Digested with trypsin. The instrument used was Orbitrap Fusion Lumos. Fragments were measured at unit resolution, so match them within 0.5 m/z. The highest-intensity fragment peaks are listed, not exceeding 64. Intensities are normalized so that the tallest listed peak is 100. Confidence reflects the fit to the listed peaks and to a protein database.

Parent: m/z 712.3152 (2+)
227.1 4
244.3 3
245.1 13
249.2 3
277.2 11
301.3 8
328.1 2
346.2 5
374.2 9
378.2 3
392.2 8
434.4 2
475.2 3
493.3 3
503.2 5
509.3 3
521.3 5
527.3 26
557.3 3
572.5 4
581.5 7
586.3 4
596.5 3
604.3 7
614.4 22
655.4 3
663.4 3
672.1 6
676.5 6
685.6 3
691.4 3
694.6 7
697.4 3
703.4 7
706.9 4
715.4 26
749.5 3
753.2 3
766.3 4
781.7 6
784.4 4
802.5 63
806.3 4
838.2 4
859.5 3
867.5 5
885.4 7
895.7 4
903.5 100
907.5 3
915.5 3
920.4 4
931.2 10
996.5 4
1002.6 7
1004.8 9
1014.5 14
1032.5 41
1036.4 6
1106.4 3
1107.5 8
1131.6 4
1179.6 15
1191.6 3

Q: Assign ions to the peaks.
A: y2 (244.3) | y3 (301.3) | y5 (527.3) | y6 (614.4) | y7 (715.4) | y8 (802.5) | y9 (903.5) | y10 (1032.5) | y11 (1179.6) | b2 (245.1) | b3 (392.2) | b4 (521.3) | y5-H2O (509.3) | y6-H2O (596.5) | y7-H2O (697.4) | y8-H2O (784.4) | y9-H2O (885.4) | y10-H2O (1014.5) | b2-H2O (227.1) | b3-H2O (374.2) | b4-H2O (503.2) | b5-H2O (604.3) | b6-H2O (691.4) | a4 (493.3) | p-H2O²⁺ (703.4)

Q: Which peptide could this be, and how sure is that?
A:
  EDFETSTSPEGPK	very strong, 99%